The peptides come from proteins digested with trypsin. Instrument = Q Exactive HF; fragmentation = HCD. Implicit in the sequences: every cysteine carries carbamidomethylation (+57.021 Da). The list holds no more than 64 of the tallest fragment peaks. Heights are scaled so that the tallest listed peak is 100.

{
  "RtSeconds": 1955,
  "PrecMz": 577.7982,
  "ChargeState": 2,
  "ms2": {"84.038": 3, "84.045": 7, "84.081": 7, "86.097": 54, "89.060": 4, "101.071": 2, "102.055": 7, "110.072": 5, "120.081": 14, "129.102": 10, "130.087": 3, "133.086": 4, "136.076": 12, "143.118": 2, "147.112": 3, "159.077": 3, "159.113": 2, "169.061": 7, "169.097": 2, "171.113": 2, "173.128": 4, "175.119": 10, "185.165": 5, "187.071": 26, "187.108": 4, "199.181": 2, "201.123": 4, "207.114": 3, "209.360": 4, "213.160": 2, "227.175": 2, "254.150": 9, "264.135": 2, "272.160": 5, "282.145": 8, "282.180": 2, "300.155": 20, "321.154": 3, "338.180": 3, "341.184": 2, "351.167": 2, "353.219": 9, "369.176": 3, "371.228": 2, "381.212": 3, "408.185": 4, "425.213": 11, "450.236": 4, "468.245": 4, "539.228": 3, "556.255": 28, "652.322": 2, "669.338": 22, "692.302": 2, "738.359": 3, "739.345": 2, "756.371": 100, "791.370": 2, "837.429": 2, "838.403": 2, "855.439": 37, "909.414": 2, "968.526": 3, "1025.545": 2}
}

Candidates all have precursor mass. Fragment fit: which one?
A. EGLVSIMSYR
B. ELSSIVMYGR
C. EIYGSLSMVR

The answer is EGLVSIMSYR, option A.

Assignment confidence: 99%
Fragment matches: 84.045 -> Imm-E-H2O; 86.097 -> Imm-L/I; 102.055 -> a1; 136.076 -> Imm-Y; 143.118 -> int(GL-CO); 159.077 -> a2; 159.113 -> int(VS-CO); 169.061 -> b2-H2O; 169.097 -> int(VS-H2O); 171.113 -> int(GL); 173.128 -> int(SI-CO); 175.119 -> y1; 185.165 -> int(LV-CO); 187.071 -> b2; 187.108 -> int(VS); 201.123 -> int(SI); 213.160 -> int(LV); 272.160 -> a3; 282.145 -> b3-H2O; 300.155 -> b3; 321.154 -> y2-NH3; 338.180 -> y2; 381.212 -> b4-H2O; 408.185 -> y3-NH3; 425.213 -> y3; 468.245 -> b5-H2O; 539.228 -> y4-NH3; 556.255 -> y4; 669.338 -> y5; 738.359 -> y6-H2O; 739.345 -> y6-NH3; 756.371 -> y6; 837.429 -> y7-H2O; 855.439 -> y7; 968.526 -> y8; 1025.545 -> y9